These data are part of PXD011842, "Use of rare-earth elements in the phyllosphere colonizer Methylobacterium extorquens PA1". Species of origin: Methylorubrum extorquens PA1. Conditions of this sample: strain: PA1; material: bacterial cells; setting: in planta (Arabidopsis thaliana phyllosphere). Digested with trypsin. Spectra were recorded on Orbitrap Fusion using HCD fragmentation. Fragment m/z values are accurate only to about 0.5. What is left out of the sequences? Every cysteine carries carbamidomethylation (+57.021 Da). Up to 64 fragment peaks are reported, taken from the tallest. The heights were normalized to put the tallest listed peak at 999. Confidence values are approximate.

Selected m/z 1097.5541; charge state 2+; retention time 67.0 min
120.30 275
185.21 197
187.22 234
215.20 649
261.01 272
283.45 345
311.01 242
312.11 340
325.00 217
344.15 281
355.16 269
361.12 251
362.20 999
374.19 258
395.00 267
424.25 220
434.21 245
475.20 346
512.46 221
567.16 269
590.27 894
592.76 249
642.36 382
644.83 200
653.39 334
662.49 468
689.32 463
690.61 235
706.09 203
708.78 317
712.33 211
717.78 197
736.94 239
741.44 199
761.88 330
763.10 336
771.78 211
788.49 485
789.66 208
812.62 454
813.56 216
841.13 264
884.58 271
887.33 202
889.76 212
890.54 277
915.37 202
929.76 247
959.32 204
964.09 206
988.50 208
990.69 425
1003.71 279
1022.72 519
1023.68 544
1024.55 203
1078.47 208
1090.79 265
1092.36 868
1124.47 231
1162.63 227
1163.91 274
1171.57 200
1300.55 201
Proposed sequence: TLFIANEENATTTVVDAQTR - 0.99
Monoisotopic mass: 2193.0913 Da
Backbone bonds with an ion: 6 of 19
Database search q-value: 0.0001
Labelled peaks:
Imm-F: 120.30
a2: 187.22
b2: 215.20
b3-H2O: 344.15
b3: 362.20
y4 or b4: 475.20
y5: 590.27
b6-H2O: 642.36
y6: 689.32
y7: 788.49
y7 13C: 789.66
a8: 890.54
y9 or y18++: 990.69
y11: 1162.63